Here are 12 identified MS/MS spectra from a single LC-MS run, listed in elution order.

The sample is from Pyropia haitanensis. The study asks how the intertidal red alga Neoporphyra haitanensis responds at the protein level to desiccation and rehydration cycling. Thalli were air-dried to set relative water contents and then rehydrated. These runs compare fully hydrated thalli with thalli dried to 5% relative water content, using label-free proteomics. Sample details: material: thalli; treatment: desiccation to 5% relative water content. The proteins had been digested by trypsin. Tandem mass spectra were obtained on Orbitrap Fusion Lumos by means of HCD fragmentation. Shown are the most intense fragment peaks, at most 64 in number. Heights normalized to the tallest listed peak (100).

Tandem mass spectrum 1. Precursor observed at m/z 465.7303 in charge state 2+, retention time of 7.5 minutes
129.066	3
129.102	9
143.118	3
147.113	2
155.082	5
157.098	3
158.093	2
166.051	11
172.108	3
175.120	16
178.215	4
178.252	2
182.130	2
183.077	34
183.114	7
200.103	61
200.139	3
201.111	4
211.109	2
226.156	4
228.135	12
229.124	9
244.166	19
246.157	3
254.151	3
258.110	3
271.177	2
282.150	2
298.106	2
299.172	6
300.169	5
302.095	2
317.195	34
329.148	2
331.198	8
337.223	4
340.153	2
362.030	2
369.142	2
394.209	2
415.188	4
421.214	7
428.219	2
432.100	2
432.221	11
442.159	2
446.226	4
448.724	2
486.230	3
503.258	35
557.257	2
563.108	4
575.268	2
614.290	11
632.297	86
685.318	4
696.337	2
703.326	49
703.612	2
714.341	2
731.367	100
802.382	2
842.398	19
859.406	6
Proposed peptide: AGVAGEDSPK (99%)
Intensity explained: 23%
Neutral mass: 929.446 Da
Explained peaks: y(1) at 147.113, y(2) at 244.166, y(3) at 331.198, y(4) at 446.226, y(5) at 575.268, y(7) at 703.326, b(2) at 129.066, b(3) at 228.135, b(4) at 299.172, y(1)-H2O at 129.102, y(2)-H2O at 226.156, y(4)-H2O at 428.219, y(5)-H2O at 557.257, y(7)-H2O at 685.318, y(9)-NH3 at 842.398, a(3) at 200.139, a(4) at 271.177, int. AGE at 258.110

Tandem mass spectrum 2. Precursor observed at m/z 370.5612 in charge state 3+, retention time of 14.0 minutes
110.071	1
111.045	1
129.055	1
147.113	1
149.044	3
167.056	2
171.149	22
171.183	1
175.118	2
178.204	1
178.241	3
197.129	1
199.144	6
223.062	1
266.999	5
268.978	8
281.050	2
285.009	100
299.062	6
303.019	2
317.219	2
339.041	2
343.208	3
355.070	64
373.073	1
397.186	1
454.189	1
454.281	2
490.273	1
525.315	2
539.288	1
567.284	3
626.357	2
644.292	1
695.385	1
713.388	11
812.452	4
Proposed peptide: VVVVSTAHGLK (99%)
Intensity explained: 20%
Neutral mass: 1108.662 Da
Explained peaks: y(1) at 147.113, y(3) at 317.219, y(4) at 454.281, y(5) at 525.315, y(6) at 626.357, y(7) at 713.388, y(8) at 812.452, b(2) at 199.144, y(7)-H2O at 695.385, a(2) at 171.149, immonium H at 110.071

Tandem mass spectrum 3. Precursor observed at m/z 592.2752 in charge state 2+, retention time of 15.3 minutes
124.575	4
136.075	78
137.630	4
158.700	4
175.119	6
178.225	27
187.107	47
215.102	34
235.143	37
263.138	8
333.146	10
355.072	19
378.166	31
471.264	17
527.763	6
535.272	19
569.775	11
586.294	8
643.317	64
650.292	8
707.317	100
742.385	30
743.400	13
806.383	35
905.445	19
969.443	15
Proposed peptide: DVYVGDAAM[Oxidation]AR (99%)
Intensity explained: 85%
Neutral mass: 1182.536 Da
Explained peaks: y(1) at 175.119, y(5) at 535.272, y(6) at 650.292, y(7) at 707.317, y(8) at 806.383, y(9) at 969.443, b(2) at 215.102, b(3) at 378.166, y(5)-CH4SO at 471.264, y(6)-CH4SO at 586.294, y(7)-CH4SO at 643.317, y(8)-CH4SO at 742.385, y(9)-CH4SO at 905.445, a(2) at 187.107, int. VY-CO at 235.143, int. VY at 263.138, immonium Y at 136.075

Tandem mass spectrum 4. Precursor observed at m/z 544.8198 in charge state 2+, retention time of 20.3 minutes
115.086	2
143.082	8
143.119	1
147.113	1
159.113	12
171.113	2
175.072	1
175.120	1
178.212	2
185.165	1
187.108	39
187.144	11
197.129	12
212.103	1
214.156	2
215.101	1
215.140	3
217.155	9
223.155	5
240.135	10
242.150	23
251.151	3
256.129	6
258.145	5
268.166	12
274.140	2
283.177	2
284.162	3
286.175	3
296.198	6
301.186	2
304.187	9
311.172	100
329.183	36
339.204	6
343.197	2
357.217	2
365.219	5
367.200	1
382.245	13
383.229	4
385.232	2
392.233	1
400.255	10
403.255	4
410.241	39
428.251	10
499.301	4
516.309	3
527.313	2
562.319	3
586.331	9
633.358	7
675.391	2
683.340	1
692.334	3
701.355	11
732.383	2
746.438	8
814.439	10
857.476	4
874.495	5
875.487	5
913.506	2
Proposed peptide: TLQISAQTVK (90%)
Intensity explained: 10%
Neutral mass: 1087.625 Da
Explained peaks: y(1) at 147.113, y(6) at 633.358, y(7) at 746.438, y(8) at 874.495, b(2) at 215.140, b(3) at 343.197, y(8)-NH3 at 857.476, b(2)-H2O at 197.129, a(2) at 187.144

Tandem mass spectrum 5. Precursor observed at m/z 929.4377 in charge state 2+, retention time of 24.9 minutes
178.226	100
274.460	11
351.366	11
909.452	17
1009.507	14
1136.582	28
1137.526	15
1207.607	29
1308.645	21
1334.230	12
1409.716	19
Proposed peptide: AEM[Oxidation]TTTAGAVYLTENGGR (90%)
Intensity explained: 23%
Neutral mass: 1856.861 Da
Explained peaks: y(8) at 909.452, y(11) at 1136.582, y(14) at 1409.716

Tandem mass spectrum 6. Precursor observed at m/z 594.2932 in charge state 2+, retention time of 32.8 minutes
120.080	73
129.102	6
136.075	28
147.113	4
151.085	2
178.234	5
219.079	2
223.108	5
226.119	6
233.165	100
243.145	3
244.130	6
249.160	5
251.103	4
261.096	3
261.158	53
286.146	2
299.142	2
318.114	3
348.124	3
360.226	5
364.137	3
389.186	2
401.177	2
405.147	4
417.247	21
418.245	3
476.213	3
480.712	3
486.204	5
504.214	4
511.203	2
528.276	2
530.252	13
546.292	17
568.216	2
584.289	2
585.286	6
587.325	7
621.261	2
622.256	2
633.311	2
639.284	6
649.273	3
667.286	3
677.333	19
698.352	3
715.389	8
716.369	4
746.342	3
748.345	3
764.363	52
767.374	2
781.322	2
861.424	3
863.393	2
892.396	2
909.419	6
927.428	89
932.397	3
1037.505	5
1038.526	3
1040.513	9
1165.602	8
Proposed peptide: FLYSMEGVNK (99%)
Intensity explained: 79%
Neutral mass: 1186.572 Da
Explained peaks: y(1) at 147.113, y(3) at 360.226, y(4) at 417.247, y(5) at 546.292, y(6) at 677.333, y(7) at 764.363, y(9) at 1040.513, b(2) at 261.158, b(8) at 927.428, y(1)-H2O at 129.102, y(2)-NH3 at 244.130, y(5)-H2O at 528.276, y(7)-H2O at 746.342, b(2)-H2O at 243.145, b(8)-H2O at 909.419, a(2) at 233.165, precursor-H2O++ at 585.286, int. SM at 219.079, int. YS-CO at 223.108, int. YS at 251.103, int. MEG at 318.114, int. SME at 348.124, int. SMEG at 405.147, immonium F at 120.080, immonium Y at 136.075

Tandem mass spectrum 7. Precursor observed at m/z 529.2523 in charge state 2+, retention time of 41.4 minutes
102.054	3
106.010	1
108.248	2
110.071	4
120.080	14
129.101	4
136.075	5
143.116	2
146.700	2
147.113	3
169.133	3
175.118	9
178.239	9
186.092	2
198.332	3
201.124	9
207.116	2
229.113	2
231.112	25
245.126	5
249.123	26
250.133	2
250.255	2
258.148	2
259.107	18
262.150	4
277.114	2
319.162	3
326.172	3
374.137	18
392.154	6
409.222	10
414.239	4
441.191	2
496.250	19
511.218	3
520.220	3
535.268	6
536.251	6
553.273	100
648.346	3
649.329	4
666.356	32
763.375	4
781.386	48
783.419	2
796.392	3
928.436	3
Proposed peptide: EFDLGSFSR (99%)
Intensity explained: 74%
Neutral mass: 1056.490 Da
Explained peaks: y(1) at 175.118, y(2) at 262.150, y(3) at 409.222, y(4) at 496.250, y(5) at 553.273, y(6) at 666.356, y(7) at 781.386, y(8) at 928.436, b(2) at 277.114, y(2)-NH3 at 245.126, y(5)-H2O at 535.268, y(5)-NH3 at 536.251, y(6)-H2O at 648.346, y(6)-NH3 at 649.329, y(7)-H2O at 763.375, b(2)-H2O at 259.107, b(3)-H2O at 374.137, a(1) at 102.054, a(2) at 249.123, immonium F at 120.080

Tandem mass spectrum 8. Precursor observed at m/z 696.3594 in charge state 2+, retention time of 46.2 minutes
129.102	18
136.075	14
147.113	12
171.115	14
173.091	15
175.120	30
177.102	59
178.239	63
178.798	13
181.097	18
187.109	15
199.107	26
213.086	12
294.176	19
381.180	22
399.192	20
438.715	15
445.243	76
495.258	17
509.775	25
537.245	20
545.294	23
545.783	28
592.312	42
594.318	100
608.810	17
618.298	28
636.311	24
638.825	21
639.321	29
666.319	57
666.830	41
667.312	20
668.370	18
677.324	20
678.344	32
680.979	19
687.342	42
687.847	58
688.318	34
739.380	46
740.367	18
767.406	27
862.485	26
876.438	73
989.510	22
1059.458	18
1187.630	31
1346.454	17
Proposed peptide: GFPTIHFFPSGGK (99%)
Intensity explained: 48%
Neutral mass: 1390.704 Da
Explained peaks: y(1) at 147.113, y(5) at 445.243, y(6) at 592.312, y(7) at 739.380, y(8) at 876.438, y(8)++ at 438.715, y(9) at 989.510, y(9)++ at 495.258, y(10)++ at 545.783, y(11) at 1187.630, y(11)++ at 594.318, y(1)-H2O at 129.102, y(2)-NH3 at 187.109, a(2) at 177.102, precursor-H2O++ at 687.342, precursor-NH3++ at 687.847, int. PT-H2O at 181.097, int. PT at 199.107

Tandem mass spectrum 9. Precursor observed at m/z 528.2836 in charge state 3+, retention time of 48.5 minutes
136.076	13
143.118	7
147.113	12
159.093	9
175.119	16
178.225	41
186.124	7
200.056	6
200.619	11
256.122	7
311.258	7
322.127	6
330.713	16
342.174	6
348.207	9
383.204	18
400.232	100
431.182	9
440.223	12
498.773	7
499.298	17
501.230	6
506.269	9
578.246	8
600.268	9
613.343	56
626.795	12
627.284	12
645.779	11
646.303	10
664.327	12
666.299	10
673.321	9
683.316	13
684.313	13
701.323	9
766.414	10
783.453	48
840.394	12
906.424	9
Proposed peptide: QEGLSWVGLNVPAGR (90%)
Intensity explained: 50%
Neutral mass: 1581.829 Da
Explained peaks: y(1) at 175.119, y(4) at 400.232, y(4)++ at 200.619, y(5) at 499.298, y(6) at 613.343, y(8) at 783.453, b(6) at 701.323, y(4)-NH3 at 383.204, b(6)-H2O at 683.316, b(8)-NH3 at 840.394, immonium W at 159.093

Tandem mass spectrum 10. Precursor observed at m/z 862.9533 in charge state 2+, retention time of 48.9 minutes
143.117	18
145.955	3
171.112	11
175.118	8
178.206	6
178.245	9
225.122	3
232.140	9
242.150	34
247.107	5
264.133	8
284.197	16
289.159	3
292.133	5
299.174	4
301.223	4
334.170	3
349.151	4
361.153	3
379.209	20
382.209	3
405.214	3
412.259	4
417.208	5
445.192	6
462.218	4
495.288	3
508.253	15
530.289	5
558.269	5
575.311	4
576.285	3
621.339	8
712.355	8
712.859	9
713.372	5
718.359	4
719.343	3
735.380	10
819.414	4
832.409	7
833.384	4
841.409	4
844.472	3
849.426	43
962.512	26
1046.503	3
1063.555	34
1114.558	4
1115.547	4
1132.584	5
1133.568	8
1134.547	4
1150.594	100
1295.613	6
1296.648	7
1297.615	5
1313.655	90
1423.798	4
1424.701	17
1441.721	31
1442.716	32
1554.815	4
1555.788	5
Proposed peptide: GIIQYSTINNLEFGR (99%)
Intensity explained: 78%
Neutral mass: 1723.892 Da
Explained peaks: y(1) at 175.118, y(2) at 232.140, y(3) at 379.209, y(4) at 508.253, y(5) at 621.339, y(6) at 735.380, y(7) at 849.426, y(8) at 962.512, y(9) at 1063.555, y(10) at 1150.594, y(11) at 1313.655, y(12) at 1441.721, y(13) at 1554.815, b(2) at 171.112, b(3) at 284.197, b(4) at 412.259, b(5) at 575.311, y(6)-NH3 at 718.359, y(7)-NH3 at 832.409, y(10)-H2O at 1132.584, y(10)-NH3 at 1133.568, y(12)-NH3 at 1424.701, y(12)-H2O++ at 712.355, a(2) at 143.117, int. IQ at 242.150, int. IQY at 405.214, y(12)-H2O++ M+1 at 712.859, y(12) M+1 at 1442.716

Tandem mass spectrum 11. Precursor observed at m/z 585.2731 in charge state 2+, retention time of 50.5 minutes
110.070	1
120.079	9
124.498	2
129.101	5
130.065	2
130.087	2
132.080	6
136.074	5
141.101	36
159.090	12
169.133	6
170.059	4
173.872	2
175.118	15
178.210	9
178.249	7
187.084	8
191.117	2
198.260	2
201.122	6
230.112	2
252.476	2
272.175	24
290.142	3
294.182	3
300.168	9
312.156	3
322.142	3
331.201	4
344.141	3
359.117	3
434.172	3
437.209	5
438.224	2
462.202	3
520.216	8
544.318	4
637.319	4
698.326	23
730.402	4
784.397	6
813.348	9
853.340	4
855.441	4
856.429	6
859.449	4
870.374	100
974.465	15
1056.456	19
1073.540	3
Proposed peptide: LWGDNFFDR (99%)
Intensity explained: 56%
Neutral mass: 1168.532 Da
Explained peaks: y(1) at 175.118, y(2) at 290.142, y(3) at 437.209, y(5) at 698.326, y(6) at 813.348, y(7) at 870.374, y(8) at 1056.456, b(2) at 300.168, y(7)-NH3 at 853.340, y(8)-NH3++ at 520.216, a(2) at 272.175, immonium F at 120.079, immonium W at 159.090

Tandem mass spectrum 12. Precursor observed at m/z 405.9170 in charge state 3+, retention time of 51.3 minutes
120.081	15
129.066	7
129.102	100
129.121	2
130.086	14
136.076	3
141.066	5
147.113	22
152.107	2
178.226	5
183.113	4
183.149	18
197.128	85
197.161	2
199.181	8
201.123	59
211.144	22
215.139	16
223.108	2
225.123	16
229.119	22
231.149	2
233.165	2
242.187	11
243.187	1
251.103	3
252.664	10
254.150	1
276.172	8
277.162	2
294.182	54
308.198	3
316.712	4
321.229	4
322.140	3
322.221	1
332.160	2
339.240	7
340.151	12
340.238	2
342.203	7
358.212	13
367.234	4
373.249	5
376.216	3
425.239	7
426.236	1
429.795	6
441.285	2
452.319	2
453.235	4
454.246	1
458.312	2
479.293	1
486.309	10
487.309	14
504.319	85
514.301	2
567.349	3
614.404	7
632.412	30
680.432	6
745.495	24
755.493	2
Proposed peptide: ELDLLKPIFK (99%)
Intensity explained: 76%
Neutral mass: 1214.729 Da
Explained peaks: y(1) at 147.113, y(2) at 294.182, y(4) at 504.319, y(4)++ at 252.664, y(5) at 632.412, y(5)++ at 316.712, y(6) at 745.495, y(6)++ at 373.249, y(7)++ at 429.795, y(8)++ at 487.309, y(1)-H2O at 129.102, y(1)-NH3 at 130.086, y(2)-H2O at 276.172, y(4)-H2O at 486.309, y(5)-NH3++ at 308.198, b(2)-H2O at 225.123, b(3)-H2O at 340.151, b(4)-H2O at 453.235, a(2) at 215.139, int. PI-CO at 183.149, int. LD-CO at 201.123, int. PI at 211.144, int. LD at 229.119, int. LK at 242.187, int. LKP at 339.240, int. LDL at 342.203, int. PIF at 358.212, immonium F at 120.081